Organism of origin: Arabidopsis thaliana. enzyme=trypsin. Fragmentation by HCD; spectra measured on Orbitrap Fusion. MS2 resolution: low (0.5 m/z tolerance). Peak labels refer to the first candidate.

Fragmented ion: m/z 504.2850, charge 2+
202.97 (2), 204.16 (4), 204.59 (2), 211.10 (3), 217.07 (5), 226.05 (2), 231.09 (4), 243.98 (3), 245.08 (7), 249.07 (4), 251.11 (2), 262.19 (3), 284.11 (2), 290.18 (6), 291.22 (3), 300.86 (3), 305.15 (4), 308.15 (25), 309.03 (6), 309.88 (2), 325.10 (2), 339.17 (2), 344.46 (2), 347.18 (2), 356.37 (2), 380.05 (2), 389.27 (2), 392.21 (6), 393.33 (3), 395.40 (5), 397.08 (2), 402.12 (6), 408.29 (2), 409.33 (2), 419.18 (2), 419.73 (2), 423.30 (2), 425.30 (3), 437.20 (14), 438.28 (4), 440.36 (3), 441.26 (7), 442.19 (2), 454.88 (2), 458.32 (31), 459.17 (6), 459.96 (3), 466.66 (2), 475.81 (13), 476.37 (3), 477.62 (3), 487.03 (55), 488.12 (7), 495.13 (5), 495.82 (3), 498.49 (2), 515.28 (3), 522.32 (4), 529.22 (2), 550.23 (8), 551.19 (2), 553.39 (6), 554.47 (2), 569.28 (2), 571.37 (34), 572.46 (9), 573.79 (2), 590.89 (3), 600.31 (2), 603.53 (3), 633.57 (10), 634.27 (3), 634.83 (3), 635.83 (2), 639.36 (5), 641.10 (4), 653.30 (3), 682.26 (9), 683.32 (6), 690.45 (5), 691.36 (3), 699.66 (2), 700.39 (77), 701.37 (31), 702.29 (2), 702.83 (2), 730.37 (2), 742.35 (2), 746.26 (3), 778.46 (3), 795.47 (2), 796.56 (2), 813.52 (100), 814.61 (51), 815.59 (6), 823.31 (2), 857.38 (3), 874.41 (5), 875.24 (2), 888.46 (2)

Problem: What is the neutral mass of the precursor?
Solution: Multiplying (m/z − 1.00728) by 2 gives a neutral mass of 1006.555 Da.

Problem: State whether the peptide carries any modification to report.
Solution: No, none.

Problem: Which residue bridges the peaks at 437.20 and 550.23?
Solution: The spacing comes out at 113.03. That corresponds to leucine or isoleucine (L/I), residue mass 113.08.

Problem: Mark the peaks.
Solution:
245.08  y2-NH3
262.19  y2
290.18  b3-H2O
308.15  b3
437.20  b4
438.28  b4 13C
441.26  y4-NH3
442.19  y4-NH3 13C
458.32  y4
459.17  y4 13C
475.81  y8++
550.23  b5
551.19  b5 13C
553.39  y5-H2O
554.47  y5-H2O 13C
571.37  y5
572.46  y5 13C
700.39  y6
701.37  y6 13C
813.52  y7
814.61  y7 13C

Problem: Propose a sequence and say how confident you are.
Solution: GHLELPVSR [99%]

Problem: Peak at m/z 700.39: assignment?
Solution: m/z 700.39 is due to y6, that is, the last 6 residues (ELPVSR), charge 1+.